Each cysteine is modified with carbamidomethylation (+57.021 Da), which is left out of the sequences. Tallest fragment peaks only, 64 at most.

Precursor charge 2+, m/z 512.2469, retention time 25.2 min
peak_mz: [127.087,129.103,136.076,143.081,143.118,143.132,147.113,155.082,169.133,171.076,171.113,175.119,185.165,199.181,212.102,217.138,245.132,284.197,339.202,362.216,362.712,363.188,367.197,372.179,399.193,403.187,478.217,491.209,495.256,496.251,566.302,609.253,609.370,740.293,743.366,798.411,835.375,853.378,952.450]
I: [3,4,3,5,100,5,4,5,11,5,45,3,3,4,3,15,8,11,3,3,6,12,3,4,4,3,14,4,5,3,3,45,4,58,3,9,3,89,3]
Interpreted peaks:
147.113	y1 +K
363.188	y3 +SE
478.217	y4 +D
609.253	y5 +M
740.293	y6 +M
853.378	y7 +L
952.450	y8 +V
171.113	b2 +AV
284.197	b3 +L
129.103	y1-18
835.375	y7-18
143.118	a2
217.138	int. LM-28
245.132	int. LM
First choice: AVLMMDSEK (almost certain, 99%)
Modified residues: none
Calculated mass: 1022.4777 Da
Precursor mass error: +1.6 ppm
Cleavages seen: 7 of 8
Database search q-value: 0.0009
Neutral mass: 1022.479 Da

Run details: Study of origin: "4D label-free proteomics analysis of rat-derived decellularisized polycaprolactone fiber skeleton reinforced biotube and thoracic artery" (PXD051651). The specimen is from Rattus norvegicus. Sample details: material: decellularized polycaprolactone fiber reinforced biotube. The peptides come from proteins digested with trypsin. These are HCD spectra acquired on Orbitrap Fusion.